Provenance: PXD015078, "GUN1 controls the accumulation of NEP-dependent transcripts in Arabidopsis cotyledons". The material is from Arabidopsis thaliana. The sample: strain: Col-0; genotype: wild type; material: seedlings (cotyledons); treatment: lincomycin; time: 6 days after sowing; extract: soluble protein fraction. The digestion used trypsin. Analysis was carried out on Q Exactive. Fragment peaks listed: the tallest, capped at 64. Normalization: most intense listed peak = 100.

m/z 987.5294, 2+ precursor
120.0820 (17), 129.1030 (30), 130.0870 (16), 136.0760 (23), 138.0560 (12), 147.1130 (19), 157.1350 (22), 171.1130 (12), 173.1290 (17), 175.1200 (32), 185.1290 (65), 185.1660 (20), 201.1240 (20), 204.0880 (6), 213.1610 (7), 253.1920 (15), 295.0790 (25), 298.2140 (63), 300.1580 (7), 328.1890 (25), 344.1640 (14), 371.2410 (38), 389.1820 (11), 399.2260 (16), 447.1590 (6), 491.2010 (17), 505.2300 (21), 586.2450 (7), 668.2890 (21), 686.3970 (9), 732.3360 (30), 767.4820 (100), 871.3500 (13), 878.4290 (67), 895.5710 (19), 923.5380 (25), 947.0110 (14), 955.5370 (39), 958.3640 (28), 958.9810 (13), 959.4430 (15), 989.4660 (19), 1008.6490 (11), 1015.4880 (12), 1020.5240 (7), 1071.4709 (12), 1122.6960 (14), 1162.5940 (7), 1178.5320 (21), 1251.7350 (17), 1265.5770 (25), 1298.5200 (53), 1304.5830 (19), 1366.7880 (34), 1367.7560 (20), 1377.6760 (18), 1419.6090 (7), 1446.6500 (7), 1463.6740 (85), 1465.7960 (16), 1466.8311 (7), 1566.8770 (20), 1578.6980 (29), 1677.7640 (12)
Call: M[Oxidation]M[Oxidation]LTVDENLKPLSVPVR
Est. probability: 99%
PTMs: oxidation on M1 and oxidation on M2; Calculated mass: 1973.0326 Da; Matched intensity: 24%; Bonds covered: 10 of 16; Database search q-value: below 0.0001; From protein: 26S proteasome non-ATPase regulatory subunit 2 homolog A (RPN1A, Q9SIV2); Taxon: Arabidopsis thaliana; Order taken from the database: T4-V5, P11-V14, P15-V16
Annotated peaks: y7 = 767.48, y3 = 371.24, y12 = 1366.79, y1 = 175.12, b2 = 295.08, y14 = 1566.88, y8 = 895.57, b4-H2O = 491.20, y11 = 1251.74, b3-CH4SO = 344.16, y10 = 1122.70, y9 = 1008.65